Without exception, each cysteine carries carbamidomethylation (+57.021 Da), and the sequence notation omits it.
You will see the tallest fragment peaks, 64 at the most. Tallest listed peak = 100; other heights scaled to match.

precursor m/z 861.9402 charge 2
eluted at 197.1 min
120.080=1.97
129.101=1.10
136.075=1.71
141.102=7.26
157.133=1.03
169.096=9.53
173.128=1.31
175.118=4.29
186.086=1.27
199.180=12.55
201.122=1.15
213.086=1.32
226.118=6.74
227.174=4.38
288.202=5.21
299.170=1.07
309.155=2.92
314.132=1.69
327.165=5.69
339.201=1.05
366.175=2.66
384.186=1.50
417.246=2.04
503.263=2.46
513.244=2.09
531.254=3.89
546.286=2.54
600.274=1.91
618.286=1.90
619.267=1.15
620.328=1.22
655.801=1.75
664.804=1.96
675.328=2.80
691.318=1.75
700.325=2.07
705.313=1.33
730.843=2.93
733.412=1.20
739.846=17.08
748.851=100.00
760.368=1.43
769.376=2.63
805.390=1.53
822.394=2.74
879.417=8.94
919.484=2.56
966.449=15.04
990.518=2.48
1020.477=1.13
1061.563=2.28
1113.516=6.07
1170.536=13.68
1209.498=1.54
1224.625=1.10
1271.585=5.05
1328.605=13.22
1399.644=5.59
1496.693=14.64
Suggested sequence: LIPAGTGFSGFEEELR (99%)
Modified residues: none; Formula: C78H119N19O25; Theoretical neutral mass: 1721.8625 Da; Share of listed intensity explained: 85%; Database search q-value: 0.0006; Observed mass: 1721.866 Da; Residues whose order the peaks leave open: none
Assignments: 120.080 = Imm-F | 141.102 = int PA-CO | 169.096 = int PA | 175.118 = y1 | 199.180 = a2 | 226.118 = int PAG | 227.174 = b2 | 288.202 = y2 | 327.165 = int PAGT | 339.201 = int IPAG | 384.186 = int PAGTG | 417.246 = y3 | 531.254 = int PAGTGF | 546.286 = y4 | 655.801 = y12-H2O^2 | 664.804 = y12^2 | 675.328 = y5 | 691.318 = y13-H2O^2 | 700.325 = y13^2 | 739.846 = y14-H2O^2 | 748.851 = y14^2 | 805.390 = y15^2 | 822.394 = y6 | 879.417 = y7 | 966.449 = y8 | 1113.516 = y9 | 1170.536 = y10 | 1271.585 = y11 | 1328.605 = y12 | 1399.644 = y13 | 1496.693 = y14

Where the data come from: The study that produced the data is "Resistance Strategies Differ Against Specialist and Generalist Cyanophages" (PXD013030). Sample details: organism: Synechococcus; treatment: cyanophage infection. Proteolysis was carried out with trypsin. MS2 spectra: HCD, acquired on Q Exactive.